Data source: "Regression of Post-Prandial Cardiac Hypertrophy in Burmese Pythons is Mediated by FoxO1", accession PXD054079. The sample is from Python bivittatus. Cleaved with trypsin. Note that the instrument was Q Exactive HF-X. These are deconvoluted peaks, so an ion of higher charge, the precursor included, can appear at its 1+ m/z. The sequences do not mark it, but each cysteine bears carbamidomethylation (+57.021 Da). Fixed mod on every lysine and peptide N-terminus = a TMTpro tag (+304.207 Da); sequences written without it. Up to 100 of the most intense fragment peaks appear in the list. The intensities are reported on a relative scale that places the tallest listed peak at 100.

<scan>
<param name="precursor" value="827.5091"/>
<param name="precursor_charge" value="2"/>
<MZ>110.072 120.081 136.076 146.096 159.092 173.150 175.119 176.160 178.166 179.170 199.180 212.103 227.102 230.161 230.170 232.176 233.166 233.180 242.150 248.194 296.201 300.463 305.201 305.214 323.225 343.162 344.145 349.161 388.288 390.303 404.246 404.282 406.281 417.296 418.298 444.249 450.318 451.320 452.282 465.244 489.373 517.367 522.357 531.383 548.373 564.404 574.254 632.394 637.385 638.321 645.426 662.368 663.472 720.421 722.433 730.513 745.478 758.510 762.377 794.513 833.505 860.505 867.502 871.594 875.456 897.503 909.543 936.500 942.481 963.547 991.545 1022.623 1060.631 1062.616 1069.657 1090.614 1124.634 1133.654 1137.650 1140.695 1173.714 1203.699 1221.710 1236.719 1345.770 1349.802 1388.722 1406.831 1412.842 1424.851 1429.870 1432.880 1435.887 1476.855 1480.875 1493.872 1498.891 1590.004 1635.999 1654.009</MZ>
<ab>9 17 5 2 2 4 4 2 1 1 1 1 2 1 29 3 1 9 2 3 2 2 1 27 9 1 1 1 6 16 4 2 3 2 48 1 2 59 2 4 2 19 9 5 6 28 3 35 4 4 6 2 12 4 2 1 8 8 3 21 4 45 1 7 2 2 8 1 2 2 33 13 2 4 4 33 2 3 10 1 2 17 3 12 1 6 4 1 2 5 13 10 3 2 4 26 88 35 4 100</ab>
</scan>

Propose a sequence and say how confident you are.
LVDLDMVIK
Confidence in the match: 0.99
Next best: -

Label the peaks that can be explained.
305.214  tag ion
344.145  internal-DLD
390.303  a1
418.298  b1
451.320  y1
489.373  a2
517.367  b2
564.404  y2
632.394  b3
663.472  y3
745.478  b4
794.513  y4
860.505  b5
909.543  y5
963.547  a6
991.545  b6
1022.623  y6
1062.616  a7
1090.614  b7
1137.650  y7
1203.699  b8
1236.719  y8
1654.009  precursor

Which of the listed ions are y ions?
y1, y2, y3, y4, y5, y6, y7 and y8.

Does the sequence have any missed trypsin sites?
None.

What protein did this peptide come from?
aldehyde dehydrogenase (NAD(+)) (ALDH2, A0A9F2R1N7), residues 145 to 153.